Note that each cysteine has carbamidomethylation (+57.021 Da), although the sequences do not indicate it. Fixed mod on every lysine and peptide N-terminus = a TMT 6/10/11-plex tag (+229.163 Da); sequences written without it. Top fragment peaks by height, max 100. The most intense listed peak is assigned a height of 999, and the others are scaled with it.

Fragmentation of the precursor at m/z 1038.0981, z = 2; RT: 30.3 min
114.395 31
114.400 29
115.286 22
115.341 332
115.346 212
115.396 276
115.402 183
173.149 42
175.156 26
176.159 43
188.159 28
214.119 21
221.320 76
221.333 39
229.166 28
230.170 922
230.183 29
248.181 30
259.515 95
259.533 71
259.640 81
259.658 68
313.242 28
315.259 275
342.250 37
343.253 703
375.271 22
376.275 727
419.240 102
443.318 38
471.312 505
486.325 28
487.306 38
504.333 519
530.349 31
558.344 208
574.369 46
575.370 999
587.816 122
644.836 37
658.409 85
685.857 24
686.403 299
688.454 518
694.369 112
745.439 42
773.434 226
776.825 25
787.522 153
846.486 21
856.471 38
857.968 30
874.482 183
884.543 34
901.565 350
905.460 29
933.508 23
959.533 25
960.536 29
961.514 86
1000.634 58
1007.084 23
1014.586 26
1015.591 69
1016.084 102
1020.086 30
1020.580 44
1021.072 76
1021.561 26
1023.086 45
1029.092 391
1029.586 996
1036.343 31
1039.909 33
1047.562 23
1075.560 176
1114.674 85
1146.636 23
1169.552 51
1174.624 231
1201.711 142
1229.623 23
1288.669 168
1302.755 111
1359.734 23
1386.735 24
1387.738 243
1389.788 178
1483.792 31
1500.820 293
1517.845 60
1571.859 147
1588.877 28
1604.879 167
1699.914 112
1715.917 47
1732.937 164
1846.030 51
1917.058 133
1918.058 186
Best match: IQSQSTSNVNVIAQK (confident)
Molecular formula: C83[13C]8H157N23[15N]2O29 | Mass error: +1.4 ppm | Explained intensity: 76% | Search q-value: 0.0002 | Precursor neutral mass: 2074.182 Da | Residues the ladder does not order: none
Marked peaks: 376.275 y1, 504.333 y2, 575.370 y3, 688.454 y4, 787.522 y5, 901.565 y6, 1000.634 y7, 1114.674 y8, 1201.711 y9, 1302.755 y10, 1389.788 y11, 1517.845 y12, 1604.879 y13, 1732.937 y14, 343.253 b1, 471.312 b2, 558.344 b3, 686.403 b4, 773.434 b5, 874.482 b6, 961.514 b7, 1075.560 b8, 1174.624 b9, 1288.669 b10, 1387.738 b11, 1500.820 b12, 1571.859 b13, 1699.914 b14, 486.325 y2-H2O, 487.306 y2-NH3, 884.543 y6-NH3, 1715.917 y14-NH3, 857.968 y14-H2O 2+, 856.471 b6-H2O, 1483.792 b12-NH3, 315.259 a1, 443.318 a2, 530.349 a3, 658.409 a4, 745.439 a5, 846.486 a6, 1047.562 a8, 1146.636 a9, 1359.734 a11, 1029.092 prec-H2O 2+, 1029.586 prec-NH3 2+, 214.119 int NV, 230.170 intact tag

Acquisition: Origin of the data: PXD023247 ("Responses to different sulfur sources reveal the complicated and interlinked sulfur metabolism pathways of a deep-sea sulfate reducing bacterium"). The sample analysed here came from Oceanidesulfovibrio marinus. Conditions of this sample: run type: fraction series; strain: CS1; material: cells. The proteins underwent trypsin digestion. Instrument: Q Exactive Plus, HCD.